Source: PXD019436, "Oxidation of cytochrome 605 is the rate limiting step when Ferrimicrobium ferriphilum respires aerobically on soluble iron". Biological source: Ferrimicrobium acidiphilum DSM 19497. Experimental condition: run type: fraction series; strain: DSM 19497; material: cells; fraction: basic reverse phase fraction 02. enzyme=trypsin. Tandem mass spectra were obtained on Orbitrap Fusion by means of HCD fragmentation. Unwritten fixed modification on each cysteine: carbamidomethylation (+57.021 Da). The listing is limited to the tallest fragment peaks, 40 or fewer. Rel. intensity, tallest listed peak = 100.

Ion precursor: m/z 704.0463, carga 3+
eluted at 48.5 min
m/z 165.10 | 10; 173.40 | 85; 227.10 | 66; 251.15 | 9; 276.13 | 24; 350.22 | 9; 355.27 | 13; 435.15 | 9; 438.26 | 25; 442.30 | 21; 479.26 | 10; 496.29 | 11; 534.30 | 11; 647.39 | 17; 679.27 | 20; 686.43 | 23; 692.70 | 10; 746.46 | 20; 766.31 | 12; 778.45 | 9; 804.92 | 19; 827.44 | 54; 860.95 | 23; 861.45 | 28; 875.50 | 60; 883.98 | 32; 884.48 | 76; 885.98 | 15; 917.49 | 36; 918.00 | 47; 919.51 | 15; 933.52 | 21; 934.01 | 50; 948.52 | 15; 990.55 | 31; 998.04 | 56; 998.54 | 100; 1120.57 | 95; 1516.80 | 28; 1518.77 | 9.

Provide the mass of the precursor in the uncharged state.
By the relation M = (m/z − 1.00728) × 3, M is 2109.117 Da.

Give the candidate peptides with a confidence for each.
KLLSPFFDGDPSVIHLVEP
Estimated confidence: 99%

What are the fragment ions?
990.55 is y9, 355.27 is b3, 442.30 is b4, 686.43 is b6, 948.52 is b8, 1120.57 is b10, 1516.80 is b14, 827.44 is b15++, 883.98 is b16++, 933.52 is b17++, 998.04 is b18++, 227.10 is y2-H2O, 875.50 is y8-H2O, 438.26 is y8-H2O++, 251.15 is internal IH, 350.22 is internal VIH, 435.15 is internal FDGD, 479.26 is internal HLVE, 534.30 is internal PSVIH, 647.39 is internal PSVIHL, 679.27 is internal PFFDGD, 998.54 is b18++ iso1

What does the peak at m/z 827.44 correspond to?
The signal at m/z 827.44 is annotated b15++: the first 15 residues (KLLSPFFDGDPSVIH), charge 2+.

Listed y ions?
y9.

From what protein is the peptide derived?
Antibiotic biosynthesis monooxygenase (FEAC_25900, A0A0D8FQZ0), residues 77 to 95.